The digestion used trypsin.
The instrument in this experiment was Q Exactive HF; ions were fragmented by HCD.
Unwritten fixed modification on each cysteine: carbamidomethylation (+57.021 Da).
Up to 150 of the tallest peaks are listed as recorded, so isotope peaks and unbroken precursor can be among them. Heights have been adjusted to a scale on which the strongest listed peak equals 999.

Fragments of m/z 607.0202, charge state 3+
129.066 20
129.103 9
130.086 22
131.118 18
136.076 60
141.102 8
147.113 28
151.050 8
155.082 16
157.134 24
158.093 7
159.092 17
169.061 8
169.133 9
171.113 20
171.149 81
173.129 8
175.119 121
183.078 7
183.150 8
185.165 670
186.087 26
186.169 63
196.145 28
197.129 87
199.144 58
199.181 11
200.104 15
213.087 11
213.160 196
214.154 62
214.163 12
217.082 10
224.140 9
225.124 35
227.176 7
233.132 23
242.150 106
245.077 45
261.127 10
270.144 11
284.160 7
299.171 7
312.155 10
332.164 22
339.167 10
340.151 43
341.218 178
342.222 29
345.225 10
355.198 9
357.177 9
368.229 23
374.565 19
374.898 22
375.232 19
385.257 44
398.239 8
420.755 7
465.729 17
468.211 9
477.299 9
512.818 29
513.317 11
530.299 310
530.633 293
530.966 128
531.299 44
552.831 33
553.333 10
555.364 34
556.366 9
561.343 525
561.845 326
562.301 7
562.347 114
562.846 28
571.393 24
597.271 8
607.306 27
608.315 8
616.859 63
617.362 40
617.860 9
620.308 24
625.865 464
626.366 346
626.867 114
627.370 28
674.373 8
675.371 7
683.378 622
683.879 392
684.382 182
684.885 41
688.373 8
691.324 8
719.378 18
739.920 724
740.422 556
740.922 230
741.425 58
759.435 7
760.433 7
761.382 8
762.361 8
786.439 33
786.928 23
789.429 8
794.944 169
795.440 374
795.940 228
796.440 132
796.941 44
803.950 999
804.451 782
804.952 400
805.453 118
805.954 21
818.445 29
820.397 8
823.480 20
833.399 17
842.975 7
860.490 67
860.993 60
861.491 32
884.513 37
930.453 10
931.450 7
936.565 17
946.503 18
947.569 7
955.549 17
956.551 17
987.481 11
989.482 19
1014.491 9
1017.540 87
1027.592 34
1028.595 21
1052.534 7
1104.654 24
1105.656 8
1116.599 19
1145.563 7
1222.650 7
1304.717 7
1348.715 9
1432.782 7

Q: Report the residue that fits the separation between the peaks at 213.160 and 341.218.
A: A residue mass of 128.059, that of glutamine (Q), matches the observed gap of 128.058.

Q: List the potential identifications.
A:
1. VIQIDEPALREGLPLR - 0.99

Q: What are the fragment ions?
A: 158.093: y(1)-NH3, 171.113: internal GL, 175.119: y(1), 185.165: a(2), 186.169: a(2) isotope, 213.160: b(2), 214.154: internal IQ-CO, 214.163: b(2) isotope, 217.082: internal DE-CO, 242.150: internal IQ, 245.077: internal DE, 341.218: b(3), 342.222: b(3) isotope, 357.177: internal QID, 368.229: y(3)-NH3, 385.257: y(3), 420.755: y(7) 2+, 477.299: y(8) 2+, 512.818: y(9) 2+, 513.317: y(9) 2+ isotope, 552.831: y(10)-NH3 2+, 553.333: y(10)-NH3 2+ isotope, 555.364: y(5), 556.366: y(5) isotope, 561.343: y(10) 2+, 561.845: y(10) 2+ isotope, 562.347: y(10) 2+ 2nd isotope, 562.846: y(10) 2+ 3rd isotope, 616.859: y(11)-H2O 2+, 617.362: y(11)-H2O 2+ isotope, 617.860: y(11)-H2O 2+ 2nd isotope, 625.865: y(11) 2+, 626.366: y(11) 2+ isotope, 626.867: y(11) 2+ 2nd isotope, 627.370: y(11) 2+ 3rd isotope, 674.373: y(12)-H2O 2+, 683.378: y(12) 2+, 683.879: y(12) 2+ isotope, 684.382: y(12) 2+ 2nd isotope, 684.885: y(12) 2+ 3rd isotope, 739.920: y(13) 2+, 740.422: y(13) 2+ isotope, 740.922: y(13) 2+ 2nd isotope, 741.425: y(13) 2+ 3rd isotope, 794.944: y(14)-H2O 2+, 803.950: y(14) 2+, 804.451: y(14) 2+ isotope, 804.952: y(14) 2+ 2nd isotope, 805.453: y(14) 2+ 3rd isotope, 823.480: y(7)-NH3, 860.490: y(15) 2+, 860.993: y(15) 2+ isotope, 861.491: y(15) 2+ 2nd isotope, 936.565: y(8)-NH3, 1104.654: y(10)-NH3, 1105.656: y(10)-NH3 isotope, 1348.715: y(12)-NH3

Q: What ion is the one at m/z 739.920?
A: mz=739.920; ion=y(13) 2+; description=the last 13 residues (IDEPALREGLPLR), charge 2+

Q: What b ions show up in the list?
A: b2 and b3.

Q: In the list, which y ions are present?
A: y1, y3, y5, y7, y8, y9, y10, y11, y12, y13, y14 and y15.